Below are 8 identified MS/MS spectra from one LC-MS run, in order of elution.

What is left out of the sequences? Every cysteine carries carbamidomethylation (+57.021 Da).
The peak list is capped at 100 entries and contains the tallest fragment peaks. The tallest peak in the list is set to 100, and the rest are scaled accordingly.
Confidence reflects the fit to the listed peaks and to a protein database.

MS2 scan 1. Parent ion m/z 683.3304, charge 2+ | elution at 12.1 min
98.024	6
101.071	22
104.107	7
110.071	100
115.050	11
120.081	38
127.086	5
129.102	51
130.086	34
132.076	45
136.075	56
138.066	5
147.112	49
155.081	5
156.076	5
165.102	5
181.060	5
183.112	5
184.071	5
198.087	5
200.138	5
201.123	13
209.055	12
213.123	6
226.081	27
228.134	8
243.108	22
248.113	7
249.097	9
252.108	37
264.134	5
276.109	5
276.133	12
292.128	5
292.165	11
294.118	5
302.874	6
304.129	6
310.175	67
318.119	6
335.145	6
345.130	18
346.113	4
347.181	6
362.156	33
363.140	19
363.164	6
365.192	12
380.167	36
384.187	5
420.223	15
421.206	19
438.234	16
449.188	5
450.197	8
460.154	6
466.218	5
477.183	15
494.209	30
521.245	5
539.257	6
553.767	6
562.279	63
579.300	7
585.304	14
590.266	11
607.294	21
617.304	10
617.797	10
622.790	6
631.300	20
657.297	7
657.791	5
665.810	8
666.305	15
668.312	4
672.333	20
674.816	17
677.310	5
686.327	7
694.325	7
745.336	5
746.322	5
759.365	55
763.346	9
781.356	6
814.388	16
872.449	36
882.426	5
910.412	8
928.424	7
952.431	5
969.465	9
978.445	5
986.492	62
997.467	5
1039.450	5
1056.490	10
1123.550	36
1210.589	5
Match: NQHNISSFQYK - 0.99
Intensity explained: 77%
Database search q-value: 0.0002
Order not shown by the fragments: N1-Q2
Fragment ions: immonium Q 101.071, immonium H 110.071, immonium F 120.081, y1-H2O 129.102, y1-NH3 130.086, immonium Y 136.075, y1 147.112, IS-H2O internal 183.112, NI-CO internal 200.138, IS internal 201.123, b2-NH3 226.081, NI internal 228.134, b2 243.108, HN internal 252.108, QY-CO internal 264.134, FQ internal 276.133, QY internal 292.128, y2-H2O 292.165, y2 310.175, b3-H2O 362.156, b3-NH3 363.140, SFQ internal 363.164, HNI internal 365.192, b3 380.167, y3-H2O 420.223, y3-NH3 421.206, y3 438.234, SSFQ internal 450.197, a4 466.218, b4-NH3 477.183, b4 494.209, y9-NH3^2 553.767, y9^2 562.279, a5 579.300, y4 585.304, b5-NH3 590.266, b5 607.294, y10-H2O^2 617.304, y10-NH3^2 617.797, y5 672.333, p-NH3^2 674.816, b6 694.325, y6 759.365, b7-H2O 763.346, b7 781.356, y7 872.449, b8-H2O 910.412, b8 928.424, y8-NH3 969.465, y8 986.492, b9-NH3 1039.450, b9 1056.490, y9 1123.550

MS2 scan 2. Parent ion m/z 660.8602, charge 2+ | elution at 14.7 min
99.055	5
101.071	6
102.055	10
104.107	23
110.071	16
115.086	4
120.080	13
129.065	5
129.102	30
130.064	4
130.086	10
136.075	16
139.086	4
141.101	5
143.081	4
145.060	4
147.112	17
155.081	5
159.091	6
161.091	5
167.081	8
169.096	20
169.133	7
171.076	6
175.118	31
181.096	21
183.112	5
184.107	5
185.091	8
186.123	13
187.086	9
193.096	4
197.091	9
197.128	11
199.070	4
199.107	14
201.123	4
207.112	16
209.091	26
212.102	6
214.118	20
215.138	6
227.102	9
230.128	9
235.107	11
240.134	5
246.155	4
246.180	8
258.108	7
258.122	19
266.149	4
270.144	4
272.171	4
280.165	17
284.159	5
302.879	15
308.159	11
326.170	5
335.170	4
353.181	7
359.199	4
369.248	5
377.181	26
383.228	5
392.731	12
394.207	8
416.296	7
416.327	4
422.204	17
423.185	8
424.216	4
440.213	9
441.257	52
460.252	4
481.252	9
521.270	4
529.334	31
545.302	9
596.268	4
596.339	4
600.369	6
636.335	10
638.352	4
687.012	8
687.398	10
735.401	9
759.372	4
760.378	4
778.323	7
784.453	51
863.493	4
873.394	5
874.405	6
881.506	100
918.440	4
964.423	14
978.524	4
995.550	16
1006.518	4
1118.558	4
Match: EPVNPPSAPSVVK - 0.99
Intensity explained: 44%
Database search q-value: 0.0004
Order not shown by the fragments: P9-V11
Fragment ions: a1 102.055, y1-H2O 129.102, y1-NH3 130.086, y1 147.112, a2 199.107, b2-H2O 209.091, b2 227.102, y2 246.180, PSV-H2O internal 266.149, PSV internal 284.159, b3-H2O 308.159, b3 326.170, PPSA internal 353.181, PSVV internal 383.228, y8^2 392.731, b4-H2O 422.204, b4-NH3 423.185, b4 440.213, y9^2 441.257, y5 529.334, y12^2 596.339, y6 600.369, y7 687.398, y8 784.453, y9-H2O 863.493, y9 881.506, y10-NH3 978.524, y10 995.550

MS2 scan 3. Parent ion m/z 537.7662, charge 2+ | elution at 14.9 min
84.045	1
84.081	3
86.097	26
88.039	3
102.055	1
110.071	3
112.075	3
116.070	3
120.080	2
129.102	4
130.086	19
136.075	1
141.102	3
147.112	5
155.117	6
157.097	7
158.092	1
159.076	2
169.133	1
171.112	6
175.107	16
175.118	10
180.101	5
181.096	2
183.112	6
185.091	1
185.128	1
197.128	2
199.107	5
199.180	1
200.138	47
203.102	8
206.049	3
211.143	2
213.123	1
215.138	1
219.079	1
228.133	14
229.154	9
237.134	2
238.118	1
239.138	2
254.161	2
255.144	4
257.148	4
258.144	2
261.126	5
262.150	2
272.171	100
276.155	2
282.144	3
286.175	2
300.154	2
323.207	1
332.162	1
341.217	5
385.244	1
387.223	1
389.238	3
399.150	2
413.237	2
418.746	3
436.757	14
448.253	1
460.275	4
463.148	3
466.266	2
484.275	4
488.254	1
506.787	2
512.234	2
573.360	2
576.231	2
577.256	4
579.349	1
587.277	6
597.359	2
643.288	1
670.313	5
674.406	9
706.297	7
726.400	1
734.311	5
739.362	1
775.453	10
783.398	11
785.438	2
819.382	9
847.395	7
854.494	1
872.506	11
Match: NILM[Oxidation]AEDPR - 0.99
Intensity explained: 50%
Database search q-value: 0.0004
Order not shown by the fragments: N1-I2, A5-D7
Fragment ions: immonium E-H2O 84.045, immonium L/I 86.097, immonium D 88.039, immonium E 102.055, y1-NH3 158.092, y1 175.118, a2 200.138, M[Oxidation]A internal 219.079, b2 228.133, y2-H2O 254.161, y2-NH3 255.144, LM[Oxidation] internal 261.126, y2 272.171, b3-H2O 323.207, LM[Oxidation]A internal 332.162, b3 341.217, M[Oxidation]AED internal 463.148, b4 488.254, y5 587.277, y6-CH4SO 670.313, y6 734.311, b7-CH4SO 739.362, y7-CH4SO 783.398, y7 847.395
Probable co-eluting peptide: TTPTTLALEK (2+), giving y1 147.112, b2 203.102, y2 276.155, b3 300.154, y3 389.238, y4 460.275, y5 573.360, y6 674.406, y7 775.453, y8 872.506

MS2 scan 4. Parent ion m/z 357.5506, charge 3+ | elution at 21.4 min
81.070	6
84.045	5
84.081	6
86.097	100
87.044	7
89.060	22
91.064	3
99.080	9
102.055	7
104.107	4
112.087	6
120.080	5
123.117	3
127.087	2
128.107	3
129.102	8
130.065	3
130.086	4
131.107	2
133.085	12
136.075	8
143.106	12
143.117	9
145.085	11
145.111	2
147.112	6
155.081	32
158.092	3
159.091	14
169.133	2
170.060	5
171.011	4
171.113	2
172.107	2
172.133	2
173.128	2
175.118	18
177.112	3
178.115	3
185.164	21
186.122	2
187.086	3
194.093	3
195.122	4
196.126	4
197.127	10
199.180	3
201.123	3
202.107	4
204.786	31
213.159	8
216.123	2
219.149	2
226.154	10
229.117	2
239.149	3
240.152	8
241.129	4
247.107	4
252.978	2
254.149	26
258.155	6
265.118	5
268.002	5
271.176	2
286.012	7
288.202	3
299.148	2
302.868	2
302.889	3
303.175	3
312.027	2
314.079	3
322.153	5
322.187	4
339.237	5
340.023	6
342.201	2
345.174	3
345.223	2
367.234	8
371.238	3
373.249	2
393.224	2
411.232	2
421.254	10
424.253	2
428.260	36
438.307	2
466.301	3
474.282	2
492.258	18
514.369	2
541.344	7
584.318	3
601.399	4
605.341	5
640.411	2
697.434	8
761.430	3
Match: IVPGVIGLM[Oxidation]R - 0.99
Intensity explained: 42%
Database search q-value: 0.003
Order not shown by the fragments: I1-V2, G7-L8
Fragment ions: immonium L/I 86.097, immonium R-NH3 112.087, y1-NH3 158.092, y1 175.118, a2 185.164, b2 213.159, VPG internal 254.149, y2-CH4SO 258.155, y5-CH4SO^2 271.176, y5^2 303.175, y2 322.153, a4 339.237, b4 367.234, y3-CH4SO 371.238, PGVIG internal 424.253, y4-CH4SO 428.260, a5 438.307, b5 466.301, y4 492.258, y5-CH4SO 541.344, y5 605.341, y6-CH4SO 640.411, y7-CH4SO 697.434, y7 761.430

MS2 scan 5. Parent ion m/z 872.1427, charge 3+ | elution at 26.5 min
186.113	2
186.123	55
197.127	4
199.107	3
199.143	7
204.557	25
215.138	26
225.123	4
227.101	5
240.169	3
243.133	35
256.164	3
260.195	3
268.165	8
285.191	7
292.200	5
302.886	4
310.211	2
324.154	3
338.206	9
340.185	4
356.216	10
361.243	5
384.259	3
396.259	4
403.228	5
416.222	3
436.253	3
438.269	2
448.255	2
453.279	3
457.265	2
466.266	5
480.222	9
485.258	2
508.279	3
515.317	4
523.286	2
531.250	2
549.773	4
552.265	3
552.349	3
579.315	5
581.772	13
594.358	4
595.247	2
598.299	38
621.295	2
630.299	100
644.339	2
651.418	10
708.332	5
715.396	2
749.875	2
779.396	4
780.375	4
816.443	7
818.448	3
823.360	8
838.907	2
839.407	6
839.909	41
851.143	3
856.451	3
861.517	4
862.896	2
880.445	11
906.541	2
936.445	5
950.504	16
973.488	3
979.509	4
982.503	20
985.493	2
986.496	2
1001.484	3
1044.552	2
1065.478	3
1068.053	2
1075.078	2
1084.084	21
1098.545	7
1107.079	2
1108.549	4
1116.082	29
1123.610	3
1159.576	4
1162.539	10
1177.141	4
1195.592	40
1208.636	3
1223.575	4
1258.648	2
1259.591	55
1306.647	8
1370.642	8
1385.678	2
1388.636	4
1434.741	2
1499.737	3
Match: VVGKPGIPTGPIKFDEVTAEAM[Oxidation]TLK - 0.99
Intensity explained: 23%
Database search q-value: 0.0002
Order not shown by the fragments: P5-I7, P8-G10, P11-I12, A19-E20, L24-K25
Fragment ions: b2 199.143, b3 256.164, y2 260.195, y3 361.243, b4 384.259, y4 508.279, y5-CH4SO 515.317, y5 579.315, b7 651.418, y7-CH4SO 715.396, y13^2 749.875, y7 779.396, y8-CH4SO 816.443, b16^2 818.448, y8 880.445, b10 906.541, y18-CH4SO^2 950.504, y18-H2O^2 973.488, y9 979.509, y18^2 982.503, y10-CH4SO 1044.552, y21-CH4SO^2 1084.084, y21-H2O^2 1107.079, y10 1108.549, y21^2 1116.082, y11-CH4SO 1159.576, y23^2 1208.636, y11 1223.575, y12-CH4SO 1306.647, y12 1370.642, y13-CH4SO 1434.741
Probable co-eluting peptide: EILEPPEIDLDASM[Oxidation]R (2+), giving b2 243.133, b3 356.216, y4 480.222, b4 485.258, y5 595.247, y6 708.332, y7 823.360, y8 936.445, y9 1065.478, y10 1162.539, y11 1259.591, y12 1388.636

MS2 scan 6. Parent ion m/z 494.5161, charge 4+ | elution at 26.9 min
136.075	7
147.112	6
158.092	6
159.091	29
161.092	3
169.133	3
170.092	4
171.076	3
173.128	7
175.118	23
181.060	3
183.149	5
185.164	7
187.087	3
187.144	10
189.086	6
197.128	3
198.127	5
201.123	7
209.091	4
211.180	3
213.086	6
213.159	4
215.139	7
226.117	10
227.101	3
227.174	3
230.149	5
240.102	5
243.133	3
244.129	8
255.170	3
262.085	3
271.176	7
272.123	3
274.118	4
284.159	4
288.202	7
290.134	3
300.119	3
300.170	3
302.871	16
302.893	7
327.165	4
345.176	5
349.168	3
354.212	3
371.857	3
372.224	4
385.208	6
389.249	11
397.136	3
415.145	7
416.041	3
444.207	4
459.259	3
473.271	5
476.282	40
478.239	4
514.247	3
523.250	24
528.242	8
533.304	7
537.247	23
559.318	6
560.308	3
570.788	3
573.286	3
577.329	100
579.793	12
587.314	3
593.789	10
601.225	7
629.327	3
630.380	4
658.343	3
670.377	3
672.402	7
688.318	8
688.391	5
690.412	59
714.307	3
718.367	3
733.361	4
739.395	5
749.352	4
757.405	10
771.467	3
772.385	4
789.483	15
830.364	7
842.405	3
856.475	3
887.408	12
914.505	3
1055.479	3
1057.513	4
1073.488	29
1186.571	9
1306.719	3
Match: DKTKPDSDWIVITSTLR - 0.99
Intensity explained: 68%
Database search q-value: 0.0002
Order not shown by the fragments: D1-K2, P5-S7
Fragment ions: y1-NH3 158.092, immonium W 159.091, TS-CO internal 161.092, TS-H2O internal 171.076, y1 175.118, IV-CO internal 185.164, IT-CO internal 187.144, TS internal 189.086, IT-H2O internal 197.128, PD internal 213.086, IV internal 213.159, IT internal 215.139, b2-H2O 226.117, b2-NH3 227.101, KT internal 230.149, b2 244.129, y2-NH3 271.176, TST-H2O internal 272.123, y2 288.202, TST internal 290.134, PDS internal 300.119, WI internal 300.170, b3-H2O 327.165, b3 345.176, y3-NH3 372.224, y3 389.249, PDSD internal 415.145, b8^2 444.207, y4-NH3 459.259, b4 473.271, y4 476.282, b9-H2O^2 528.242, b9^2 537.247, y5-H2O 559.318, y5-NH3 560.308, y5 577.329, b10^2 593.789, PDSDW internal 601.225, y6-H2O 672.402, y6 690.412, PDSDWI internal 714.307, y7-H2O 771.467, b7 772.385, y7 789.483, b8 887.408, b9-H2O 1055.479, b9 1073.488, b10 1186.571

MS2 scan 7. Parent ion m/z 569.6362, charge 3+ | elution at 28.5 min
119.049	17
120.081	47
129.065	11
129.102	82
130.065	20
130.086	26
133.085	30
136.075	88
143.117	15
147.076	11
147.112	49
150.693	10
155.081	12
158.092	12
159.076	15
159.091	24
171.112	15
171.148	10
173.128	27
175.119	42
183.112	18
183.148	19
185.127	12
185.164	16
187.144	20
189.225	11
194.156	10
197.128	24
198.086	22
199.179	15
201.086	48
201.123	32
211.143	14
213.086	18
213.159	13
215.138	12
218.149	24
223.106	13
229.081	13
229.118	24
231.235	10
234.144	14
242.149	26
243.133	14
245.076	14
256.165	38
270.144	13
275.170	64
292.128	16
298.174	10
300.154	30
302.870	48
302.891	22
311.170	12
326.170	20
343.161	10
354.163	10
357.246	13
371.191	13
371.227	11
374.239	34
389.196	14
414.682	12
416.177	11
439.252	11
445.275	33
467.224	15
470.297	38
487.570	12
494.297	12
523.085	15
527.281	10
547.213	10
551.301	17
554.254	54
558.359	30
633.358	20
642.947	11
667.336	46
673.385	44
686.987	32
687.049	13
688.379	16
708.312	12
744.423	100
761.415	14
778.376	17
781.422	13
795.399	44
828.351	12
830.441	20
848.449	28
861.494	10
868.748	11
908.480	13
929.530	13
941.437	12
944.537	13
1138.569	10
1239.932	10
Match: AALIAEETLQLSYER - 0.99
Intensity explained: 18%
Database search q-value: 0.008
Order not shown by the fragments: A1-L3, I4-E6, E7-T8, Y13-E14
Fragment ions: immonium Y 136.075, y1-NH3 158.092, y1 175.119, b3 256.165, y6-H2O^2 389.196, y3 467.224, y4 554.254, y5 667.336, y6-NH3 778.376, y6 795.399, y7 908.480, y9 1138.569
Probable co-eluting peptide: KLEVYQSIADLAVGAK (3+), giving y1 147.112, y2 218.149, y3 275.170, b3 371.227, y4 374.239, y5 445.275, b4 470.297, y6 558.359, b5 633.358, y7 673.385, y8 744.423, b6 761.415, b7 848.449, y10 944.537

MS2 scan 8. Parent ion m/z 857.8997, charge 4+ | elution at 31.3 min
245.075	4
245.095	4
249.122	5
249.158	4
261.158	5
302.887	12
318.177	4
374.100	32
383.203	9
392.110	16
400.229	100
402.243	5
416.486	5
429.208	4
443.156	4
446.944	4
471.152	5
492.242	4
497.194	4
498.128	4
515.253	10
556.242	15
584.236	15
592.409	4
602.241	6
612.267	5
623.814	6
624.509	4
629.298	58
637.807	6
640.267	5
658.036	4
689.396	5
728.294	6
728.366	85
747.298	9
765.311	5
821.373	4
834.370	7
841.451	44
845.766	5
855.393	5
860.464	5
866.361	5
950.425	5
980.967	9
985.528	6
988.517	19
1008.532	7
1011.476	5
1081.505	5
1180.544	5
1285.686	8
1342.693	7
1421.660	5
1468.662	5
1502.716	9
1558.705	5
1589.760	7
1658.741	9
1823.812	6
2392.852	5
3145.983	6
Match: EDM[Oxidation]PLYTSVCYTIIHSPDGSGTFIVNDPQR - 0.90
Intensity explained: 68%
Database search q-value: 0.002
Order not shown by the fragments: E1-D2, P4-L5, S8-H15, P17-T22, P28-R30
Fragment ions: b2 245.075, M[Oxidation]P internal 245.095, y4-H2O^2 249.122, FI internal 261.158, b3-H2O 374.100, y3-NH3 383.203, b3 392.110, y3 400.229, b4-H2O 471.152, y4 515.253, b5-H2O 584.236, b5 602.241, y5-NH3 612.267, y5 629.298, y6 728.366, b6-H2O 747.298, b6 765.311, y7 841.451, y16-NH3^2 855.393, b7 866.361, y8 988.517, y21-NH3^2 1180.544, y14 1502.716, y15 1589.760

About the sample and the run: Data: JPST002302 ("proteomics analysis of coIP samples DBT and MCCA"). Derived from Mus musculus. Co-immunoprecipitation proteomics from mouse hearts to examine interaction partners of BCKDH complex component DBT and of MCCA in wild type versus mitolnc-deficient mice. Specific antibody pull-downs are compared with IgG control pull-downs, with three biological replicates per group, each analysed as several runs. Proteins were proteolysed with trypsin. Instrument used: Q Exactive. Fragmentation used: HCD.